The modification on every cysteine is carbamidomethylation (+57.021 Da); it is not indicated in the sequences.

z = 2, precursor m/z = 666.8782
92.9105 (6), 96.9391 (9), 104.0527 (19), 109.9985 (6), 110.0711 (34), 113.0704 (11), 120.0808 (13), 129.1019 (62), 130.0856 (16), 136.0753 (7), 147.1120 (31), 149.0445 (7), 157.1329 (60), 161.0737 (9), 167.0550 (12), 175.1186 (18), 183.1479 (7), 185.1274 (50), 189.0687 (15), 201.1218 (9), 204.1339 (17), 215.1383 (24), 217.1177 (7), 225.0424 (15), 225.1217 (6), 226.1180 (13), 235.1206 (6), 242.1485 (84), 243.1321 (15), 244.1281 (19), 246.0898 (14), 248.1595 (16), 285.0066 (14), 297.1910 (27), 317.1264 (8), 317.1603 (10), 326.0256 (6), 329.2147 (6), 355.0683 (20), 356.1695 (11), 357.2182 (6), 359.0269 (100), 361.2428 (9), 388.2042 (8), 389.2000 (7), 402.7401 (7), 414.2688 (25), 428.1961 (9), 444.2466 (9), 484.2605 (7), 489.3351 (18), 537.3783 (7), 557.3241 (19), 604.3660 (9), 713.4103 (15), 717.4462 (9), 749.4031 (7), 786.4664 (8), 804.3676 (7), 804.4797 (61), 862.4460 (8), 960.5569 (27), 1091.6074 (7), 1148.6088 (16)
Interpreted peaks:
| m/z | ion |
|---|---|
| 242.15 | b3 |
| 129.10 | y1-18 |
| 804.48 | y7 |
| 157.13 | a2 |
| 185.13 | b2 |
| 147.11 | y1 |
| 104.05 | Imm-M |
| 244.13 | int GVS |
| 489.34 | y4 |
| 248.16 | y2 |
| 130.09 | y1-17 |
| 246.09 | int GMG |
| 226.12 | int GVS-18 |
| 361.24 | y3 |
| 604.37 | y5 |
| 717.45 | y6 |
| 317.13 | int AGMG |
| 786.47 | y7-18 |
| 1091.61 | y10 |
| 402.74 | y7(2+) |
Putative IDs:
  LAGMGVSIDKLTK [firm]
Molecular formula: C58H105N15O18S
Precursor mass error: -4.8 ppm
Share of listed intensity explained: 45%
Cleavages seen: 9 of 12
From protein: Adenosylhomocysteinase (ahcY, A0A0K2G8F8)
Measured neutral mass: 1331.742 Da
Residues whose order the peaks leave open: L1-A2, M4-V6

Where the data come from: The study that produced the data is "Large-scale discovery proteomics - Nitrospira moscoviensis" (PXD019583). This sample is of Nitrospira moscoviensis origin. Conditions of this sample: run type: fraction series; strain: M-1; genome: NZ_CP011801.1; material: cells; medium: NOB mineral salts medium with nitrite; setting: membrane bioreactor, steady state; extract: soluble protein fraction, high pH reversed-phase fractionated; fraction: high pH fraction 6. Enzymatic digestion was performed using trypsin. Measured on Q Exactive.